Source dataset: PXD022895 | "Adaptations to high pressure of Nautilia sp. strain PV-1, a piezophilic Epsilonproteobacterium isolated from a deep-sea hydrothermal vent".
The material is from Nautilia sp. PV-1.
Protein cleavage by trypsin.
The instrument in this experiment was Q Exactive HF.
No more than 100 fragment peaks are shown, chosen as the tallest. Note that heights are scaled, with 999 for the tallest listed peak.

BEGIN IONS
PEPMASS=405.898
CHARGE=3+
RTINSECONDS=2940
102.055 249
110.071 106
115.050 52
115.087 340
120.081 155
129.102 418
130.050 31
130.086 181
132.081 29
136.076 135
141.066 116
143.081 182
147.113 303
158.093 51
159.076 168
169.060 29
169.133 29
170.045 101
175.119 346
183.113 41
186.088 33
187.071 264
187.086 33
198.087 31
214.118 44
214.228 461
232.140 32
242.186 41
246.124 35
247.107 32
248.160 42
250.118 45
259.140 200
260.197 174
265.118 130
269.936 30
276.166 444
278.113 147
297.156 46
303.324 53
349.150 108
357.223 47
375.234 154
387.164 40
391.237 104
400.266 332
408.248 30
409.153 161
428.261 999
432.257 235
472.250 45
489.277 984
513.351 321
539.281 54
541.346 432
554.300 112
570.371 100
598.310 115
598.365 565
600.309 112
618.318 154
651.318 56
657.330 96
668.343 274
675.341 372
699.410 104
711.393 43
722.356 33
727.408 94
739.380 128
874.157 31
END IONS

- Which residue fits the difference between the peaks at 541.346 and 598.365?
  The match is glycine (G): gap 57.019, residue mass 57.021.

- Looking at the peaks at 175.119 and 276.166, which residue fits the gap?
  The distance between the peaks is 101.047, which fits the residue mass of threonine (T), 101.048.

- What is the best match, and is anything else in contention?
  RLSALGEGGVTR
Est. probability: 99%
Could also be: n/a

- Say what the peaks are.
  102.055 (immonium E), 115.050 (internal GG), 141.066 (internal SA-18), 158.093 (y1-17), 159.076 (internal SA), 169.060 (internal GE-18), 175.119 (y1), 187.071 (internal GE), 214.118 (internal GGV), 259.140 (y2-17), 276.166 (y2), 357.223 (b3), 375.234 (y3), 400.266 (a4), 428.261 (b4), 432.257 (y4), 472.250 (y5-17), 489.277 (y5), 513.351 (a5), 541.346 (b5), 570.371 (a6), 598.365 (b6), 600.309 (y6-18), 618.318 (y6), 657.330 (y7-18), 675.341 (y7), 699.410 (a7), 727.408 (b7)

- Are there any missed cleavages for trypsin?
  1 missed, following R1.

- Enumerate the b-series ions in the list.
  b3, b4, b5, b6 and b7.

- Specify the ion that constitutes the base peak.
  m/z 428.261 is assigned as b4, that is, the first 4 residues (RLSA), charge 1+.